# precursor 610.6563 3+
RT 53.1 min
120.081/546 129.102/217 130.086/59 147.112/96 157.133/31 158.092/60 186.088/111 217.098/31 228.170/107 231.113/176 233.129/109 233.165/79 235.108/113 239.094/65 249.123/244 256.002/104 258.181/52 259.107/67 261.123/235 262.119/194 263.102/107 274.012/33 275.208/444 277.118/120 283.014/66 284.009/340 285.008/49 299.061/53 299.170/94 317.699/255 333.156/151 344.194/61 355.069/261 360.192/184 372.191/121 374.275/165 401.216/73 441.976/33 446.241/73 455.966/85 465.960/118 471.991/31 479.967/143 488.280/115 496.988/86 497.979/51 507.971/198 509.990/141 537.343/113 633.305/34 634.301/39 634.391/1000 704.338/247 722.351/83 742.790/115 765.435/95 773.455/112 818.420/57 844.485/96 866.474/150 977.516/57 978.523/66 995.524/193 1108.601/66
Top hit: EFLFNAIETMPYVKK [99%]
Mods: none
Chemical formula: C87H132N18O23S
Calculated mass: 1828.9433 Da
Mass error: +2.0 ppm
Explained intensity: 65%
Order taken from the database: E1-F2, L3-A6
Labelled peaks: 120.081 (imm(F)) | 129.102 (y1-H2O) | 130.086 (y1-NH3) | 147.112 (y1) | 158.092 (NA-CO internal) | 186.088 (NA internal) | 228.170 (VK internal) | 233.129 (PY-CO internal) | 249.123 (a2) | 258.181 (y2-NH3) | 259.107 (b2-H2O) | 261.123 (PY internal) | 262.119 (FN internal) | 275.208 (y2) | 277.118 (b2) | 299.170 (NAI internal) | 317.699 (y5++) | 333.156 (FNA internal) | 360.192 (PYV internal) | 372.191 (b3-H2O) | 374.275 (y3) | 446.241 (LFNA internal) | 537.343 (y4) | 633.305 (b5-H2O) | 634.391 (y5) | 704.338 (b6-H2O) | 722.351 (b6) | 765.435 (y6) | 866.474 (y7) | 977.516 (y8-H2O) | 978.523 (y8-H2O iso1) | 995.524 (y8) | 1108.601 (y9)

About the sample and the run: The sample was sourced from Homo sapiens. Enzyme used for proteolysis: trypsin. Fragmented by HCD.